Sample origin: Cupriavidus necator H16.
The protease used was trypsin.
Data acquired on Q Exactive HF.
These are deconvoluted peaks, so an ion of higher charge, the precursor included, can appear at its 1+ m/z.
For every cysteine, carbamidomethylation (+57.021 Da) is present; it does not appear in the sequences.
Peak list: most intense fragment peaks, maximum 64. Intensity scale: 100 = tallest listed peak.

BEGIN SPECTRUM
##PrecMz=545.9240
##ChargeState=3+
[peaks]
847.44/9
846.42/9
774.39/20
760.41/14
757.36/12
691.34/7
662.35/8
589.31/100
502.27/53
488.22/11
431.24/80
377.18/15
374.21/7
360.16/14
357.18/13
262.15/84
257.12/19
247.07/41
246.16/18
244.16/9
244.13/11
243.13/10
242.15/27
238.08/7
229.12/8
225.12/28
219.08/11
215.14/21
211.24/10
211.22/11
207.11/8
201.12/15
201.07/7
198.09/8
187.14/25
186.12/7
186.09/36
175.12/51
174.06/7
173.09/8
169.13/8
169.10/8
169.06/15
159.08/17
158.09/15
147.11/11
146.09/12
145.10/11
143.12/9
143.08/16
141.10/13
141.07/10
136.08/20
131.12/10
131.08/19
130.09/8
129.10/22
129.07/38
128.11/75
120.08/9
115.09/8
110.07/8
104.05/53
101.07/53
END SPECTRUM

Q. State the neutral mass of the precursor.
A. 1634.750 Da, obtained as 3 × (m/z − 1.00728).

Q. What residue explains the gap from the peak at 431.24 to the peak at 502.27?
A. Observed 71.03, residue mass 71.04, matched to alanine (A).

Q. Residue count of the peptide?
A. It has 16 residues.

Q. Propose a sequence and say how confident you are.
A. MDLQMTAAGQSAGQAR
Est. probability: 0.99
Next best: nothing close

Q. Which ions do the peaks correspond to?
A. [(101.07, "Q immonium"), (104.05, "M immonium"), (158.09, "y1-NH3"), (175.12, "y1"), (219.08, "a2"), (246.16, "y2"), (247.07, "b2"), (257.12, "internal AGQ"), (357.18, "internal DLQ"), (360.16, "b3"), (374.21, "y3"), (431.24, "y4"), (488.22, "b4"), (502.27, "y5"), (589.31, "y6"), (757.36, "y8-NH3"), (774.39, "y8")]

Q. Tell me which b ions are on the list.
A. b2, b3 and b4.

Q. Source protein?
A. Membrane protein (H16_A0993, Q0KCY5), residues 164 to 179.